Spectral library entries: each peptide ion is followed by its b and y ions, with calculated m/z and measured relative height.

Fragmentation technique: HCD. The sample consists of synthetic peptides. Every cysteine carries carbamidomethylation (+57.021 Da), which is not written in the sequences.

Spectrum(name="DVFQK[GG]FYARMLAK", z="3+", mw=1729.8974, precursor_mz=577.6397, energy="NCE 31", peaks=[
    (147.113, 7.0, "y1"),
    (215.103, 21.0, "b2"),
    (218.150, 7.0, "y2"),
    (331.234, 1.0, "y3"),
    (362.171, 2.0, "b3"),
    (426.742, 3.0, "y7++"),
    (462.274, 1.0, "y4"),
    (500.276, 8.0, "y8++"),
    (618.376, 2.0, "y5"),
    (621.345, 30.0, "y9++"),
    (685.374, 26.0, "y10++"),
    (689.413, 3.0, "y6"),
    (758.908, 100.0, "y11++"),
    (852.476, 5.0, "y7"),
    (999.544, 6.0, "y8"),
    (1241.682, 2.0, "y9")
])

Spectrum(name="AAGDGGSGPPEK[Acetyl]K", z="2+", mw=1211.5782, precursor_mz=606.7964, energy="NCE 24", peaks=[
    (143.081, 29.0, "b2"),
    (147.113, 23.0, "y1"),
    (200.103, 12.0, "b3"),
    (315.130, 30.0, "b4"),
    (317.218, 20.0, "y2"),
    (372.151, 10.0, "b5"),
    (429.173, 7.0, "b6"),
    (446.261, 6.0, "y3"),
    (449.735, 5.0, "y9++"),
    (507.249, 14.0, "y10++"),
    (516.205, 14.0, "b7"),
    (535.759, 100.0, "y11++"),
    (543.314, 15.0, "y4"),
    (571.278, 25.0, "y12++"),
    (573.226, 15.0, "b8"),
    (640.366, 58.0, "y5"),
    (670.279, 3.0, "b9"),
    (697.388, 61.0, "y6"),
    (784.420, 27.0, "y7"),
    (841.441, 26.0, "y8"),
    (896.374, 8.0, "b11"),
    (898.463, 41.0, "y9"),
    (1013.490, 12.0, "y10"),
    (1066.480, 16.0, "b12"),
    (1070.511, 31.0, "y11")
])

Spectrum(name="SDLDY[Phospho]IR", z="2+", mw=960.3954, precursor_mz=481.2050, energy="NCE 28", peaks=[
    (175.119, 7.0, "y1"),
    (203.066, 27.0, "b2"),
    (288.203, 9.0, "y2"),
    (316.150, 1.0, "b3"),
    (380.175, 19.0, "y5++"),
    (431.177, 2.0, "b4"),
    (531.233, 36.0, "y3"),
    (646.260, 100.0, "y4"),
    (759.344, 69.0, "y5"),
    (874.371, 9.0, "y6")
])

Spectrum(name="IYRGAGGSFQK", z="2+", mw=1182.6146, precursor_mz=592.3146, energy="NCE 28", peaks=[
    (147.113, 50.0, "y1"),
    (275.171, 20.0, "y2"),
    (381.698, 5.0, "b8++"),
    (422.240, 6.0, "y3"),
    (433.256, 8.0, "b3"),
    (455.233, 10.0, "b9++"),
    (519.262, 8.0, "b10++"),
    (535.773, 15.0, "y10++"),
    (561.314, 6.0, "b5"),
    (675.357, 11.0, "b7"),
    (751.373, 13.0, "y8"),
    (762.389, 61.0, "b8"),
    (909.458, 100.0, "b9"),
    (1037.516, 74.0, "b10")
])

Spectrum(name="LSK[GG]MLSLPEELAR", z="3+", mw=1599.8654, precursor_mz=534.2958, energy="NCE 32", peaks=[
    (175.119, 5.0, "y1"),
    (201.123, 3.0, "b2"),
    (246.156, 2.0, "y2"),
    (357.693, 67.0, "y6++"),
    (359.240, 6.0, "y3"),
    (387.713, 1.0, "b6++"),
    (414.235, 2.0, "y7++"),
    (443.261, 2.0, "b3"),
    (488.283, 24.0, "y4"),
    (574.302, 9.0, "b4"),
    (617.325, 29.0, "y5"),
    (678.366, 2.0, "b11++"),
    (687.386, 7.0, "b5"),
    (714.378, 100.0, "y6"),
    (774.418, 14.0, "b6"),
    (827.462, 2.0, "y7"),
    (887.502, 5.0, "b7"),
    (914.494, 4.0, "y8"),
    (1027.578, 2.0, "y9")
])

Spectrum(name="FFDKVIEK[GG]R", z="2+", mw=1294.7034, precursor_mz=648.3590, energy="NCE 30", peaks=[
    (175.119, 26.0, "y1"),
    (295.144, 13.0, "b2"),
    (410.171, 20.0, "b3"),
    (417.257, 26.0, "y2"),
    (443.777, 24.0, "y6++"),
    (501.291, 29.0, "y7++"),
    (538.266, 13.0, "b4"),
    (546.299, 25.0, "y3"),
    (574.825, 39.0, "y8++"),
    (637.334, 23.0, "b5"),
    (659.383, 93.0, "y4"),
    (758.452, 100.0, "y5"),
    (886.547, 27.0, "y6"),
    (1001.574, 62.0, "y7")
])

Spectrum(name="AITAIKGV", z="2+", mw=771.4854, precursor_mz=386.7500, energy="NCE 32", peaks=[
    (118.086, 2.0, "y1"),
    (175.108, 3.0, "y2"),
    (185.128, 32.0, "b2"),
    (286.176, 24.0, "b3"),
    (294.689, 1.0, "y6++"),
    (303.203, 100.0, "y3"),
    (416.287, 28.0, "y4"),
    (487.324, 16.0, "y5"),
    (588.372, 35.0, "y6")
])

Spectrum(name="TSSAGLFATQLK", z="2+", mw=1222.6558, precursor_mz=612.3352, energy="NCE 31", peaks=[
    (147.113, 12.0, "y1"),
    (189.087, 40.0, "b2"),
    (260.197, 14.0, "y2"),
    (276.119, 9.0, "b3"),
    (347.156, 3.0, "b4"),
    (354.208, 3.0, "y6++"),
    (388.255, 8.0, "y3"),
    (404.178, 4.0, "b5"),
    (410.750, 2.0, "y7++"),
    (474.779, 1.0, "y9++"),
    (489.303, 27.0, "y4"),
    (517.262, 5.0, "b6"),
    (560.340, 47.0, "y5"),
    (707.409, 100.0, "y6"),
    (820.493, 27.0, "y7"),
    (877.514, 83.0, "y8"),
    (948.551, 34.0, "y9"),
    (1035.583, 53.0, "y10"),
    (1122.615, 5.0, "y11")
])